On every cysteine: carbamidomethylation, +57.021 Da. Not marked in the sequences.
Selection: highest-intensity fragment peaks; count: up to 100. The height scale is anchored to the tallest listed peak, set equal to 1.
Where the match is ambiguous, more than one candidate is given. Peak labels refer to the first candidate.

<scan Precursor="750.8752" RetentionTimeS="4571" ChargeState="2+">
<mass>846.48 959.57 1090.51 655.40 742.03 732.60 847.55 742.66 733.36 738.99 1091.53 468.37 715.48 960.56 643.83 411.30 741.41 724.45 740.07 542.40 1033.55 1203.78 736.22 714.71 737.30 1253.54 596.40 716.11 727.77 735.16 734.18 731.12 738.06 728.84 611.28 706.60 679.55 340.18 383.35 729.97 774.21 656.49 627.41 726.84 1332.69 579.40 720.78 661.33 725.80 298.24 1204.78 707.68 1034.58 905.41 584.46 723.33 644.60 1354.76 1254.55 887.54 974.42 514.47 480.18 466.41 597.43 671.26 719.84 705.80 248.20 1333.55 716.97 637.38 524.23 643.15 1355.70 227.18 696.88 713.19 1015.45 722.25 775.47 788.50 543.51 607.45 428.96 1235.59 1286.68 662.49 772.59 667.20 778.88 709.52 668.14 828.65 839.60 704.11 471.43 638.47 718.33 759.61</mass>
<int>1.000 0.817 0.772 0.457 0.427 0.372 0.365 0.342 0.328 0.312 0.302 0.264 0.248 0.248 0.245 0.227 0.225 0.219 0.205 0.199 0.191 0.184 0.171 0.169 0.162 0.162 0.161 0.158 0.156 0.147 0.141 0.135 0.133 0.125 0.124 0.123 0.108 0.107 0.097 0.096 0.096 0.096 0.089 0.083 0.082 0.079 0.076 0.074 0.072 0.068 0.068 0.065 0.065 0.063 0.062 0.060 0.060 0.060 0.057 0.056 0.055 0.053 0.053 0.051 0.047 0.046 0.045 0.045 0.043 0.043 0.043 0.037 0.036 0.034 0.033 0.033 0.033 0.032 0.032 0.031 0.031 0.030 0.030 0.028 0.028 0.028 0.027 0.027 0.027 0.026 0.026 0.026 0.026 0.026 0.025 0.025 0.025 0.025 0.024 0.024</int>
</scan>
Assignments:
248.20	y2
468.37	y4
596.40	y5
846.48	y7
959.57	y8
1090.51	y9
1203.78	y10
1332.69	y11
715.48	y12^2
298.24	b3
542.40	b5
655.40	b6
1033.55	b9
1253.54	b11
1354.76	b12
579.40	y5-NH3
741.41	y6-H2O
706.60	y12-H2O^2
524.23	b5-H2O
637.38	b6-H2O
724.45	b7-H2O
887.54	b8-H2O
1235.59	b11-H2O
383.35	a4
627.41	a6
411.30	y3 or b4
742.03	parent-H2O^2
543.51	b5+i
597.43	y5+i
656.49	b6+i
847.55	y7+i
960.56	y8+i
1034.58	b9+i
1091.53	y9+i
1204.78	y10+i
1254.55	b11+i
1333.55	y11+i
1355.70	b12+i
Matches:
* APEIMLSYQGYTK, very strong, 99%
Modified residues: none
Chemical formula: C68H105N15O21S
Monoisotopic mass: 1499.7330 Da
Precursor mass error: +1.9 ppm
Share of listed intensity explained: 58%
Source protein: Mitogen-activated protein kinase SLT2/MPK1 (SLT2, Q00772)
Residues: 200-212
Species: Saccharomyces cerevisiae
Precursor neutral mass: 1499.736 Da
Order taken from the database: S7-Y8, G10-Y11

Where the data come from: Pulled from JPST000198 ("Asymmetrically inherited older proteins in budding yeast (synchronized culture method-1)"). The biological source of the sample is Saccharomyces cerevisiae. The study looks for older proteins that are asymmetrically kept by budding yeast mother cells during division. Cells were synchronized in G1 with alpha-factor mating pheromone, then grown through one cycle while newly made proteins were labelled with a stable isotope amino acid. Mother and daughter cells were then separated and analysed in three datasets, each split into fractions. Recorded for this sample: material: mother cells; treatment: alpha-factor synchronization; time: one cell cycle after G1 release; fraction: fraction 12. The digestion used trypsin. The measurements were made on LTQ Orbitrap. Expect fragment mass errors of up to 0.5 m/z.